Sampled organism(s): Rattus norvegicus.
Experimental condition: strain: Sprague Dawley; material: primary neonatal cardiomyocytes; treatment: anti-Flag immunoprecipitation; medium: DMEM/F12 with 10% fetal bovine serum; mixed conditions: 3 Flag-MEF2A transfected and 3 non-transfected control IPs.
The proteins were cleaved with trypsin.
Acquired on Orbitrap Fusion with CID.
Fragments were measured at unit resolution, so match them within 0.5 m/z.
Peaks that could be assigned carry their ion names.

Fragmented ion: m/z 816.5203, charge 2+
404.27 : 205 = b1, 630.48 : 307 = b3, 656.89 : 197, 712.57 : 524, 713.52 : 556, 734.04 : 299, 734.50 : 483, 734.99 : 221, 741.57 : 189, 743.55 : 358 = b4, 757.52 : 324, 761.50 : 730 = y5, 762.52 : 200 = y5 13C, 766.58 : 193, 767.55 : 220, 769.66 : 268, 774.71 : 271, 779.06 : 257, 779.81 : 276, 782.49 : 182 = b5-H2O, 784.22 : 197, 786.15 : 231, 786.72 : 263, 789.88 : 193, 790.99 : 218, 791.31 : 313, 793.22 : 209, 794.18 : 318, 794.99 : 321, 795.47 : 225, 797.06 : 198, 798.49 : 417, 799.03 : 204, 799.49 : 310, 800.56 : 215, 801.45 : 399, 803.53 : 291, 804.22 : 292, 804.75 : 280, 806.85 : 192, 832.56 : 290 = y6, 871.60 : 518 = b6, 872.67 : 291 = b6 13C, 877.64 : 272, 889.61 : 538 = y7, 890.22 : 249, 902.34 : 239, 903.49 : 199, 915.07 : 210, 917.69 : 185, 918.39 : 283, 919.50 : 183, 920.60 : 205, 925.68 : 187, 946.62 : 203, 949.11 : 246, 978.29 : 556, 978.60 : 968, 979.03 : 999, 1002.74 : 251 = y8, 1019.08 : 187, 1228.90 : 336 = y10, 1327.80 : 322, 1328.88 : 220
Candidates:
1. (itraq8)-VLLLGAPGVGK(itraq8) (prob. 0.95)
Mods: an iTRAQ 8-plex tag on the N-terminus and an iTRAQ 8-plex tag on K11
Precursor mass error: -20.5 ppm
Matched intensity: 21%
Bonds covered: 5 of 10
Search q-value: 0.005
Residues the ladder does not order: P7-K11